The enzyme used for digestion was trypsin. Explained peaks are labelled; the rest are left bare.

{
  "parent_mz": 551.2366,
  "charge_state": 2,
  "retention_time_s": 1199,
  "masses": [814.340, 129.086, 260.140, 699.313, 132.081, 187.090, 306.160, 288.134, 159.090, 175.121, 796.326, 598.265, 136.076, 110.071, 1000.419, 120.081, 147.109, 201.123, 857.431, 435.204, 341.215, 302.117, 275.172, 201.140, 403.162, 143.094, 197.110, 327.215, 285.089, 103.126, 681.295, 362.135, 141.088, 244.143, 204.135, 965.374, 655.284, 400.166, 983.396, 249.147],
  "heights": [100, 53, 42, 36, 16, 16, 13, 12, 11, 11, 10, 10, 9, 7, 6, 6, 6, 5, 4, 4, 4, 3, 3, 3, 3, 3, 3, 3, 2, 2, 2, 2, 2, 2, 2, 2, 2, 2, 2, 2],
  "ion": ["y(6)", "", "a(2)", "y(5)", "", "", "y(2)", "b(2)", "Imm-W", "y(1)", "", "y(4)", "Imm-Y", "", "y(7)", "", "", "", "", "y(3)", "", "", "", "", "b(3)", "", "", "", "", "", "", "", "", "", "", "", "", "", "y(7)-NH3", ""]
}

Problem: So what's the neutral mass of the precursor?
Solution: A neutral mass of 1100.459 Da follows from (m/z − 1.00728) × 2.

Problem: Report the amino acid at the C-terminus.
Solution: R (arginine).

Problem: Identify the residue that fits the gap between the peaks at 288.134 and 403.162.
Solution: With a residue mass of 115.027, aspartate (D) matches the gap of 115.028.

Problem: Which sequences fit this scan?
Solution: TWDTYEMR, 0.99

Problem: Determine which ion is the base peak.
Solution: m/z 814.340 is identified as y(6), representing the last 6 residues (DTYEMR), charge 1+.

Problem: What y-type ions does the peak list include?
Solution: y1, y2, y3, y4, y5, y6 and y7.